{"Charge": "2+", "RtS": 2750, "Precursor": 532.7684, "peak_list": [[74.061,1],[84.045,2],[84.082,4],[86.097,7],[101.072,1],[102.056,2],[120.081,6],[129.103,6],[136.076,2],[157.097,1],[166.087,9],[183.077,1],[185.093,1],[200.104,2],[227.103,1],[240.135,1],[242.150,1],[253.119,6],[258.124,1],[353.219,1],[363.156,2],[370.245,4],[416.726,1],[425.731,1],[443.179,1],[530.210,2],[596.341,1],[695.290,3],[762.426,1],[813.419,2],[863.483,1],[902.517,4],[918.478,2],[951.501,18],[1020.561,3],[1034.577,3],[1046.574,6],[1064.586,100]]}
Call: KQLPESESF
Chance of being right: 99%
Alternatives: -
Modifications: none; Molecular formula: C47H73N11O17; Monoisotopic mass: 1063.5186 Da; Cleavages seen: 4 of 8; Protein match: InaD-like protein (PATJ, Q8NI35); Position in protein: 1365-1373; Species: Homo sapiens; Observed mass: 1063.522 Da
Peak annotations: 84.045: imm. E-H2O, 84.082: imm. K-NH3, 86.097: imm. L/I, 101.072: imm. Q, 102.056: imm. E, 120.081: imm. F, 166.087: y1, 240.135: b2-NH3, 253.119: y2, 353.219: b3-NH3, 370.245: b3, 596.341: b5, 695.290: y6

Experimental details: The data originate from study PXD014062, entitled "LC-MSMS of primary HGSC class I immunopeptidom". Derived from Homo sapiens. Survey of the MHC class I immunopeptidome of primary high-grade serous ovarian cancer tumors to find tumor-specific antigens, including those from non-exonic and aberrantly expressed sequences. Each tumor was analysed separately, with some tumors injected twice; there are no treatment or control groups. The peptides were measured without protease digestion. Instrument of acquisition: Q Exactive HF.